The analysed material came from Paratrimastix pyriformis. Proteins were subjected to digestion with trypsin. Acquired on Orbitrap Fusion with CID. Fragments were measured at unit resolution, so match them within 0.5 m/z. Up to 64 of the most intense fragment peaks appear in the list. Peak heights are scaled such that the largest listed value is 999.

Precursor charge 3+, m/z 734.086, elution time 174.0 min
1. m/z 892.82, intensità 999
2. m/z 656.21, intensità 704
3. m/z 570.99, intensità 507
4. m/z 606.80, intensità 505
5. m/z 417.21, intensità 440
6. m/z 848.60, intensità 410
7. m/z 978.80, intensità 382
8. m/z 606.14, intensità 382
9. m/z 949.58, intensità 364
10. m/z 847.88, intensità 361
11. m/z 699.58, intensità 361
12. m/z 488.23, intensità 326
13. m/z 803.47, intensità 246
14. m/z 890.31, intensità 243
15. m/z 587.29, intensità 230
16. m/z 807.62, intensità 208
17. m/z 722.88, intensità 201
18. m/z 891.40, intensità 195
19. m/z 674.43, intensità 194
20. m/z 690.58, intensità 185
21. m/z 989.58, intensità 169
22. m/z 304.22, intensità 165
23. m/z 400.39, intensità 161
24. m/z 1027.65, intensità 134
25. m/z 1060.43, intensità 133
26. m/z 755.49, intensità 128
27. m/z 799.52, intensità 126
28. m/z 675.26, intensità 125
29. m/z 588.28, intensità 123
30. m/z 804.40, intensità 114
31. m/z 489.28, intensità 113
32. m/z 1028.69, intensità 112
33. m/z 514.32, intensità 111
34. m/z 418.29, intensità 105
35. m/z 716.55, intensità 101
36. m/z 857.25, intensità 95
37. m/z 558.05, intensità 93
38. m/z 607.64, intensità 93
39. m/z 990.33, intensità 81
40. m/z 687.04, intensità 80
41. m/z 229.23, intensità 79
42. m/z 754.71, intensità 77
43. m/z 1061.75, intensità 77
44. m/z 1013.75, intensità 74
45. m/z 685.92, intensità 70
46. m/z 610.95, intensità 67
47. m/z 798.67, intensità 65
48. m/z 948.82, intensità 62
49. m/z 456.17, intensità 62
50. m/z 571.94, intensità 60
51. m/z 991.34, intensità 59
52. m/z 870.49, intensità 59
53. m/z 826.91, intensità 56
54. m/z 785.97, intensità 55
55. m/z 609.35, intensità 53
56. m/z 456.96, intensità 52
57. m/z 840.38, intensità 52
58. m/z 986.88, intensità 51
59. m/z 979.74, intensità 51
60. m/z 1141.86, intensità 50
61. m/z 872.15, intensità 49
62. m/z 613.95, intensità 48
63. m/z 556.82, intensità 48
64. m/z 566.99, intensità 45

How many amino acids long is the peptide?
The peptide is 18 residues long.

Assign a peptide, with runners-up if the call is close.
[TMT6plex]-TVQQIIDIAVSESVALER
Confidence: 99%

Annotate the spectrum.
304.22 = y2, 417.21 = y3, 488.23 = y4, 674.43 = y6, 803.47 = y7, 890.31 = y8, 989.58 = y9, 1060.43 = y10, 799.52 = b5, 1027.65 = b7, 514.32 = b7++, 570.99 = b8++, 606.80 = b9++, 656.21 = b10++, 699.58 = b11++, 807.62 = b13++, 857.25 = b14++, 892.82 = b15++, 1013.75 = b17++, 690.58 = b11-H2O++, 798.67 = b13-H2O++, 847.88 = b14-H2O++, 400.39 = b5++ or y3-NH3, 587.29 = y5 or y11++, 418.29 = y3 isotope, 489.28 = y4 isotope, 804.40 = y7 isotope

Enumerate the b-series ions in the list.
b5, b7, b8, b9, b10, b11, b13, b14, b15 and b17.

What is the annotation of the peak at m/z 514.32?
The peak at m/z 514.32 is the ion b7++, which here means the first 7 residues (TVQQIID), charge 2+.

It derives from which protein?
BtpA family membrane complex biogenesis protein (PAPYR_7927, A0ABQ8UFZ8), residues 32 to 49.

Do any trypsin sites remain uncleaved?
No site was missed.